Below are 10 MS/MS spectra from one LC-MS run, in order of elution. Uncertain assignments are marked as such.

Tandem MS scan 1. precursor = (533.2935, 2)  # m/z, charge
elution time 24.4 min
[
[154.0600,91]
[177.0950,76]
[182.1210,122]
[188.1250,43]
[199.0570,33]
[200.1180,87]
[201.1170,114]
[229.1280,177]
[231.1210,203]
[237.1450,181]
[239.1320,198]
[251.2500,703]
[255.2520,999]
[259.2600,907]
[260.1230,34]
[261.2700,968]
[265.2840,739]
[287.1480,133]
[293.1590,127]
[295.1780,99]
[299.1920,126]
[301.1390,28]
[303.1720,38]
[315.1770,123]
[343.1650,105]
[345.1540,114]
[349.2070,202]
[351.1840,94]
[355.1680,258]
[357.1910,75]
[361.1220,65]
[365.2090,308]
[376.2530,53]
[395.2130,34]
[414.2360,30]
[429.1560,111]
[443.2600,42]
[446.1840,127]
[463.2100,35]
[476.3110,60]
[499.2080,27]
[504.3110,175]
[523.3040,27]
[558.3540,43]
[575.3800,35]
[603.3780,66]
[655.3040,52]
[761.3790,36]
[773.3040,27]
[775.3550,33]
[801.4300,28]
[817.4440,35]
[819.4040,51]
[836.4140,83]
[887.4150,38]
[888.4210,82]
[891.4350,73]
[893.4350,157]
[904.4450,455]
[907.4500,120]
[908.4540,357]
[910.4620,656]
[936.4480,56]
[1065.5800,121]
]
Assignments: 463.2100: y3, 376.2530: b1, 504.3110: b3, 603.3780: b4, 446.1840: y3-NH3, 476.3110: a3, 1065.5800: precursor
Proposed sequence: [+304.2071]-AGAVC[+57.0215]QR [0.90]
Formula: C37[13C]7H77N13[15N]2O13S
Error: +0.3 ppm
Source protein: Cadherin EGF LAG seven-pass G-type receptor 3 (I79_011268, G3HKN9)

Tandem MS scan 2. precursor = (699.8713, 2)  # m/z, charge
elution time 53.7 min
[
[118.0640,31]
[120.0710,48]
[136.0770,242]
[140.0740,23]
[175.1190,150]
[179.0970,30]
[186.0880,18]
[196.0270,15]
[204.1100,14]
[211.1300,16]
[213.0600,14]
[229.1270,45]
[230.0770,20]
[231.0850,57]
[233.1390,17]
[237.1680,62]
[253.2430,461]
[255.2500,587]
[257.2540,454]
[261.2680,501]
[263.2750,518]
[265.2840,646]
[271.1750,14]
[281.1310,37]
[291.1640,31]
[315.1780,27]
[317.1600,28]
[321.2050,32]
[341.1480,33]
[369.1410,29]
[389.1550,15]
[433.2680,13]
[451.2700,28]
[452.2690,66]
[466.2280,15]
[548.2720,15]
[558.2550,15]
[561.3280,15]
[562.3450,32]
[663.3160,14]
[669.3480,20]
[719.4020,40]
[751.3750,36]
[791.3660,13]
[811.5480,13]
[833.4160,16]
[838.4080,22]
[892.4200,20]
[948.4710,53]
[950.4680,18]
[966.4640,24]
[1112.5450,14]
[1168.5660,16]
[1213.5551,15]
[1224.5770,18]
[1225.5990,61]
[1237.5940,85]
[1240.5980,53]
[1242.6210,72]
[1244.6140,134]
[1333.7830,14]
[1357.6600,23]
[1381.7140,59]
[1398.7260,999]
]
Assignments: 175.1190: y1, 451.2700: y3, 751.3750: y6, 838.4080: y7, 966.4640: y8, 433.2680: b1, 561.3280: b2, 719.4020: b4, 948.4710: b6, 271.1750: y2-NH3, 663.3160: y5-NH3, 1398.7260: precursor, 136.0770: Imm-Y
Proposed sequence: [+304.2071]-QQSANDYIR [0.90]
Formula: C53[13C]7H96N16[15N]2O20
Error: +4.0 ppm

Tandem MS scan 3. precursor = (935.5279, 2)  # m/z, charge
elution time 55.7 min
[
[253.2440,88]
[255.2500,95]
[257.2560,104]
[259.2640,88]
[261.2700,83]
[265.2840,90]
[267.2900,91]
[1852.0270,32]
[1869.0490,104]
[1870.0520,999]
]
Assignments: 1870.0520: precursor
Proposed sequence: [+304.2071]-SGSTETRPLEGK[+304.2071] [0.60]

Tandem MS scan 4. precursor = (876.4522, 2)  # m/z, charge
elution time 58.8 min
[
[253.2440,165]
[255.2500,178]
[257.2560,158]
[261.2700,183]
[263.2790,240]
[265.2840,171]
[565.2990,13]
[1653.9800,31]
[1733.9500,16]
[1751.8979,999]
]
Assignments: 565.2990: b2, 1751.8979: precursor
Proposed sequence: [+304.2071]-MESASDSTSTK[+304.2071] [0.60]

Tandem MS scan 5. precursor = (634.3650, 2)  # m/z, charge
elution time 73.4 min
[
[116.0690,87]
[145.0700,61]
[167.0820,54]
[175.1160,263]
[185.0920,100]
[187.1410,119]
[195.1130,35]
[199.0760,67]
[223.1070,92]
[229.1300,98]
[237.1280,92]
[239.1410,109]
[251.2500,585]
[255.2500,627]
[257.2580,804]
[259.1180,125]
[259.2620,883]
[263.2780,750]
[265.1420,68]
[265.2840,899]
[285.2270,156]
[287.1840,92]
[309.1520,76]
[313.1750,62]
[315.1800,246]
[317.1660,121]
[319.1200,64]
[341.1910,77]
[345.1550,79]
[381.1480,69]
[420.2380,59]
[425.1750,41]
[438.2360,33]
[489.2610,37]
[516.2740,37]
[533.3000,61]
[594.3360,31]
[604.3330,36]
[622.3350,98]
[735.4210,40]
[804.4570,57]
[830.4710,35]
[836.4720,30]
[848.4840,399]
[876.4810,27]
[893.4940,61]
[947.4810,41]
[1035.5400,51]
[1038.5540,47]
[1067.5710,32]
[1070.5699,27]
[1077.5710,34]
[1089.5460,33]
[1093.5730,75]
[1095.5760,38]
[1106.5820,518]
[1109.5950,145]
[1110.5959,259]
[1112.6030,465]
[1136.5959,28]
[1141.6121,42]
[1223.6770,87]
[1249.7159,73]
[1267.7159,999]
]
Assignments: 175.1160: y1, 533.3000: y5, 848.4840: y8, 420.2380: b1, 622.3350: b3, 735.4210: b4, 836.4720: b5, 893.4940: b6, 516.2740: y5-NH3, 315.1800: y6-NH3^2, 830.4710: y8-H2O, 604.3330: b3-H2O, 594.3360: a3, 1267.7159: precursor
Proposed sequence: [+304.2071]-DTTLTGLSR [0.90]
Formula: C47[13C]7H95N13[15N]2O19
Error: +4.0 ppm
Source protein: Trifunctional enzyme subunit alpha, mitochondrial (Hadha, G3GXQ3)

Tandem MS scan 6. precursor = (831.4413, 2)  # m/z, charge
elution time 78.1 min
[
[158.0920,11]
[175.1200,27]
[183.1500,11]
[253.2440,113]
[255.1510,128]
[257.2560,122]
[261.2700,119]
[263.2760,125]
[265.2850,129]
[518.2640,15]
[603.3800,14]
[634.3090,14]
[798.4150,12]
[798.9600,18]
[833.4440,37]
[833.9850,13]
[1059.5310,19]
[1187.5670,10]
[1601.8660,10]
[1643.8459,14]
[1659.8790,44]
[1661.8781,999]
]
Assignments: 175.1200: y1, 518.2640: y4, 1187.5670: y11, 603.3800: b4, 158.0920: y1-NH3, 1661.8781: precursor
Proposed sequence: [+304.2071]-GLGAPLTDDQQSR [0.90]
Formula: C63[13C]7H117N19[15N]2O25
Error: -1.5 ppm
Source protein: TRIO and F-actin binding protein (Triobp, A0A8C2MDZ2)

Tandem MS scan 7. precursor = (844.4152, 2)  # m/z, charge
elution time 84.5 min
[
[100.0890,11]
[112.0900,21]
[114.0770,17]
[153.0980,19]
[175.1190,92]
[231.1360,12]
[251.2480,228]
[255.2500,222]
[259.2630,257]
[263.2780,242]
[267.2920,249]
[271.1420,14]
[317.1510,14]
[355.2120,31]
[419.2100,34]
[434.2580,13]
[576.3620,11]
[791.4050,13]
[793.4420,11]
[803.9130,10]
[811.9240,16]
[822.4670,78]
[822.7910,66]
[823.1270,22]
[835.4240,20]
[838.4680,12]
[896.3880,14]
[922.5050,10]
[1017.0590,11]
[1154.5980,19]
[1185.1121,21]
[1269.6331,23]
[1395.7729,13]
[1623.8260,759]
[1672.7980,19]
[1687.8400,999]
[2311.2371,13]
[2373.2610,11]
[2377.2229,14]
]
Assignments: 175.1190: y1, 419.2100: y3, 896.3880: y8, 576.3620: b3, 1154.5980: b9, 1269.6331: b10, 835.4240: precursor-H2O^2
Proposed sequence: [+304.2071]-GTITDASGFDPM[+15.9949]R [0.90]
Formula: C65[13C]7H115N17[15N]2O25S
Error: -2.9 ppm
Source protein: Annexin (Anxa11, G3HHA9)

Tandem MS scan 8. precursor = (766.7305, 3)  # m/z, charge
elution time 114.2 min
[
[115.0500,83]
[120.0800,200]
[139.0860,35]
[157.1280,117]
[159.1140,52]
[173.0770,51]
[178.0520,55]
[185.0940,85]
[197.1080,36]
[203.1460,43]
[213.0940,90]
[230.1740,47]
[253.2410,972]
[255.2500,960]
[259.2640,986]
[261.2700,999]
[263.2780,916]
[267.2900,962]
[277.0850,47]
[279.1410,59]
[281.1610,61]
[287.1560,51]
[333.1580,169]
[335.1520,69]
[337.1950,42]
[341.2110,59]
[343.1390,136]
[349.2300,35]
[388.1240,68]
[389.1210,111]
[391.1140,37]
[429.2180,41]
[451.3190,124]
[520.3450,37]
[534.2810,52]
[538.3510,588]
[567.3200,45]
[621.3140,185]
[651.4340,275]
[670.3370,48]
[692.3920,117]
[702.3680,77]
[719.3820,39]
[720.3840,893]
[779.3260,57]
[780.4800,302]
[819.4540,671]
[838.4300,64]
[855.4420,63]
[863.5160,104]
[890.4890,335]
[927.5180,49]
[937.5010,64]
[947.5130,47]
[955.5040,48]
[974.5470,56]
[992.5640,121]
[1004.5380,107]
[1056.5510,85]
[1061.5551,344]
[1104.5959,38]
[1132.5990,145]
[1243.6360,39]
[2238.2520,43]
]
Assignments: 451.3190: y1, 538.3510: y2, 855.4420: y5, 670.3370: b3, 955.5040: b6, 520.3450: y2-H2O, 838.4300: b5-H2O, 937.5010: b6-H2O, 120.0800: Imm-F
Proposed sequence: [+304.2071]-YDSVSVFNGAVSDDSK[+304.2071] [0.90]
Formula: C88[13C]14H158N20[15N]4O35
Error: +1.1 ppm

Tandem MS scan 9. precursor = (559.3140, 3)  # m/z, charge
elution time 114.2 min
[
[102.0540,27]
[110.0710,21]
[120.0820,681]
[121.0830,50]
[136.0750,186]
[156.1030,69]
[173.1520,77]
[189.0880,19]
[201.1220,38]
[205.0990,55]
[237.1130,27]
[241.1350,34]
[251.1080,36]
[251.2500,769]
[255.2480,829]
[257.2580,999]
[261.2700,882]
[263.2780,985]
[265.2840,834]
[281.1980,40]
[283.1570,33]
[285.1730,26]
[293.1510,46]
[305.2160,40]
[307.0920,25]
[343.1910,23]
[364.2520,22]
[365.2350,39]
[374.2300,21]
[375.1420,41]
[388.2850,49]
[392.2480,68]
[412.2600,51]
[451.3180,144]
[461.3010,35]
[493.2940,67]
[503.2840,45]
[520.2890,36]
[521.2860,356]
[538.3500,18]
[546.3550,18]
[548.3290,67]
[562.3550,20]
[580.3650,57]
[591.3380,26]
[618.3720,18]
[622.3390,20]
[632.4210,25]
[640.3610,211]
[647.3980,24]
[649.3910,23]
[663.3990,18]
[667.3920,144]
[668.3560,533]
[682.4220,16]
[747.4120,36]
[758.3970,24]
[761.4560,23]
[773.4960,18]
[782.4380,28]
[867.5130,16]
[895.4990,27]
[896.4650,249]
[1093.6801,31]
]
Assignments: 451.3180: y1, 580.3650: y2, 667.3920: y3, 895.4990: y5, 392.2480: b1, 521.2860: b2, 668.3560: b3, 896.4650: b5, 562.3550: y2-H2O, 364.2520: a1, 493.2940: a2, 640.3610: a3, 102.0540: Imm-E, 120.0820: Imm-F, 305.2160: tag ion
Proposed sequence: [+304.2071]-SEFIDLSEK[+304.2071] [0.90]
Formula: C63[13C]14H124N12[15N]4O24
Error: -7.4 ppm

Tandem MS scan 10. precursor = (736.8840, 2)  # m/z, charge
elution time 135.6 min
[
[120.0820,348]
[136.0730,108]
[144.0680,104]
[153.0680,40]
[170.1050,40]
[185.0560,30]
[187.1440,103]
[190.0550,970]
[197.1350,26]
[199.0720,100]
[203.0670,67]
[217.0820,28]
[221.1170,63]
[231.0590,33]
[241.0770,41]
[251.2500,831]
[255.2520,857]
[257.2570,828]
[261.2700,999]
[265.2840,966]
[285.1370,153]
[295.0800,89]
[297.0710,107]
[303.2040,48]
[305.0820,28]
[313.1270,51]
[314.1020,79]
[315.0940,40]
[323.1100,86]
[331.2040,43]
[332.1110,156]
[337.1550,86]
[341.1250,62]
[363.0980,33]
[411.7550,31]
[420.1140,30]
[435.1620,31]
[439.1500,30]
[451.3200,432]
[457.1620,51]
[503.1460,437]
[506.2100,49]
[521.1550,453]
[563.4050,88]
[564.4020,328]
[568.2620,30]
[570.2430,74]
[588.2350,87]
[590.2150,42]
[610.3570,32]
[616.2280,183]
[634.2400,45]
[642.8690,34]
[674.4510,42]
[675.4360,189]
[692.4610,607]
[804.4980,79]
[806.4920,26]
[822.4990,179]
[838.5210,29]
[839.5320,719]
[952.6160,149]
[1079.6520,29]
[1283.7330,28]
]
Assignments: 451.3200: y1, 564.4020: y2, 692.4610: y3, 839.5320: y4, 952.6160: y5, 1283.7330: y8, 190.0550: b1, 305.0820: b2, 420.1140: b3, 521.1550: b4, 634.2400: b5, 674.4510: y3-H2O, 675.4360: y3-NH3, 822.4990: y4-NH3, 411.7550: y4-NH3^2, 503.1460: b4-H2O, 570.2430: b5-CH4SO, 616.2280: b5-H2O, 199.0720: internal DT-H2O, 217.0820: internal DT, 332.1110: internal DDT, 120.0820: Imm-F
Proposed sequence: [+42.0106]-M[+15.9949]DDTLFQLK[+304.2071] [0.99]
Formula: C59[13C]7H106N12[15N]2O21S
Error: -1.3 ppm
Source protein: Charged multivesicular body protein 1a (Chmp1a, A0A9J7FR95)

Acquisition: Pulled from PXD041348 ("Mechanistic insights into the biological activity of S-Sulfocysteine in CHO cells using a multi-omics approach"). This sample is of Cricetulus griseus origin. Sample conditions: run type: fraction series; strain: CHO-K1 GS; material: cells; extract: tryptic peptides, high pH reversed-phase fraction; fraction: fraction 2. Proteins were digested with trypsin. Spectra from timsTOF Pro.